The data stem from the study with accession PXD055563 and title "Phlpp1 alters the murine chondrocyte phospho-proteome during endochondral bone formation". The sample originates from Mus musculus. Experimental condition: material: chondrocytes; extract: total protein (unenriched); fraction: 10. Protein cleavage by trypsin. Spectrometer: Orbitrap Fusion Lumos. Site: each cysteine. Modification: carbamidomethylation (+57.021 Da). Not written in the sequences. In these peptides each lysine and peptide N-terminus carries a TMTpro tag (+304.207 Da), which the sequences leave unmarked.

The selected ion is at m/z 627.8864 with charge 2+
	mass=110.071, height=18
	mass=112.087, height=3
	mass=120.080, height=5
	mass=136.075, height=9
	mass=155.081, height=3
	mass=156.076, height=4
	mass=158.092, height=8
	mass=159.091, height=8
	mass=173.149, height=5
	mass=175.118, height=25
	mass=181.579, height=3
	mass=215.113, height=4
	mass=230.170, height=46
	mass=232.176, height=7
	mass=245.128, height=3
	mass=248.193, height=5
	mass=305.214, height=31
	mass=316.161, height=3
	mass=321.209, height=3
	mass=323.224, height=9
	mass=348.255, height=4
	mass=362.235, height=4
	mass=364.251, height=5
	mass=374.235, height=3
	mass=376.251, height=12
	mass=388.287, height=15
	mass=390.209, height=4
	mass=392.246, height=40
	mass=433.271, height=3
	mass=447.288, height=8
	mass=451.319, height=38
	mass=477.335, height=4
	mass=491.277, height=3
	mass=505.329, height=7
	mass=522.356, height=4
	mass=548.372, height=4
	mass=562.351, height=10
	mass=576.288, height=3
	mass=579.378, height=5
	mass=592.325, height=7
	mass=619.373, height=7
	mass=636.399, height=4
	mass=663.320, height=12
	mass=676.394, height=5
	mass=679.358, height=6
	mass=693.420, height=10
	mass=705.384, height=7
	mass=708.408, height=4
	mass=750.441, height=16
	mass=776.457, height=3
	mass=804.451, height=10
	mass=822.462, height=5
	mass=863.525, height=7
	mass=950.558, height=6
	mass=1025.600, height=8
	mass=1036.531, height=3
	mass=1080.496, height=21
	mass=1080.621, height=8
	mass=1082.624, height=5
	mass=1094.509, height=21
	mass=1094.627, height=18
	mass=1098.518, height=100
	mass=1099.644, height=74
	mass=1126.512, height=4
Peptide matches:
  TVGGGQK 99%
Molecular formula: C42[13C]14H97N11[15N]4O16; Calculated monoisotopic mass: 1253.7589 Da; Explained intensity: 20%; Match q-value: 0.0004; Precursor neutral mass: 1253.758 Da
Peak annotations: intact tag at 305.214 | y1 at 451.319 | a2 at 477.335 | b2 at 505.329 | b3 at 562.351 | y2 at 579.378 | b4 at 619.373 | y3 at 636.399 | b5 at 676.394 | y4 at 693.420 | y5 at 750.441 | a6 at 776.457 | b6 at 804.451